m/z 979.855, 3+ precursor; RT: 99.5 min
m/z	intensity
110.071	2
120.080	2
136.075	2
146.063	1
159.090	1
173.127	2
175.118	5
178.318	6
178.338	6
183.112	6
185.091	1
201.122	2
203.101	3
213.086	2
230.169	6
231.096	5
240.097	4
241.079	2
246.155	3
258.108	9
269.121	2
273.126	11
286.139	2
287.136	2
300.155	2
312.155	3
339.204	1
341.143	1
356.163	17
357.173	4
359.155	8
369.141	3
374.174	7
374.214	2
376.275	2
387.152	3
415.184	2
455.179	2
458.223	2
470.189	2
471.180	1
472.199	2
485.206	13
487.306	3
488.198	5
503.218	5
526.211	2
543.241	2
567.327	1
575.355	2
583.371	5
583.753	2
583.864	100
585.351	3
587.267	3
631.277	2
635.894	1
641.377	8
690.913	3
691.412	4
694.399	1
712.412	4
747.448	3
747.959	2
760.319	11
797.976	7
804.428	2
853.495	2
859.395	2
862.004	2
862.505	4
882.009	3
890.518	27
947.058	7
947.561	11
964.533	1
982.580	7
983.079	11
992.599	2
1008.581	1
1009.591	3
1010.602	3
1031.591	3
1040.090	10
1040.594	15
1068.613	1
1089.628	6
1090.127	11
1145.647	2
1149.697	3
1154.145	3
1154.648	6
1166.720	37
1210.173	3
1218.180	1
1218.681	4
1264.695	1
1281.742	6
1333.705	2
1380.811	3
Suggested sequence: (+42.01)-MVTEQEVDAIGQTLVDPK(+229.16)QPLQAR
P(correct): 99%
Calculated monoisotopic mass: 2936.5480 Da
Explained intensity: 85%
Order not fixed by the main ion series: M1-V2, P17-K18, Q19-P20
Ion assignments: 146.063 -> a1 | 173.127 -> int. VT-CO | 175.118 -> y1 | 183.112 -> int. VT-H2O | 185.091 -> int. DP-CO | 201.122 -> int. VT | 203.101 -> int. TE-CO | 213.086 -> int. DP | 230.169 -> intact tag | 231.096 -> int. TE | 240.097 -> int. EQ-H2O | 246.155 -> y2 | 258.108 -> int. EQ | 273.126 -> b2 | 286.139 -> int. VDA | 287.136 -> int. GQT | 300.155 -> int. DAI | 312.155 -> int. VDP | 339.204 -> int. QPL | 341.143 -> int. TEQ-H2O | 356.163 -> b3-H2O | 359.155 -> int. TEQ | 369.141 -> int. EQE-H2O | 374.174 -> b3 | 374.214 -> y3 | 387.152 -> int. EQE | 415.184 -> int. EVDA | 458.223 -> int. VTEQ | 485.206 -> b4-H2O | 487.306 -> y4 | 488.198 -> int. TEQE | 503.218 -> b4 | 567.327 -> y5-NH3 | 575.355 -> y8-NH3++ | 583.864 -> y8++ | 631.277 -> b5 | 641.377 -> y9++ | 690.913 -> y10++ | 691.412 -> y10++ iso1 | 712.412 -> y6 | 747.448 -> y11++ | 760.319 -> b6 | 797.976 -> y12++ | 853.495 -> y13-NH3++ | 859.395 -> b7 | 862.004 -> y13++ | 862.505 -> y13++ iso1 | 882.009 -> y14-NH3++ | 890.518 -> y14++ | 947.058 -> y15++ | 947.561 -> y15++ iso1 | 982.580 -> y16++ | 983.079 -> y16++ iso1 | 1031.591 -> y17-NH3++ | 1040.090 -> y17++ | 1040.594 -> y17++ iso1 | 1089.628 -> y18++ | 1090.127 -> y18++ iso1 | 1145.647 -> y19-NH3++ | 1149.697 -> y8-NH3 | 1154.145 -> y19++ | 1154.648 -> y19++ iso1 | 1166.720 -> y8 | 1218.180 -> y20++ | 1281.742 -> y9 | 1380.811 -> y10

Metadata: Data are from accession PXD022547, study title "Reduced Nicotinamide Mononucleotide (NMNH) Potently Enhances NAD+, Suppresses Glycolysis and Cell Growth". Sample species: Homo sapiens. Proteins were subjected to digestion with trypsin. MS instrument: Orbitrap Fusion Lumos | fragmentation: HCD.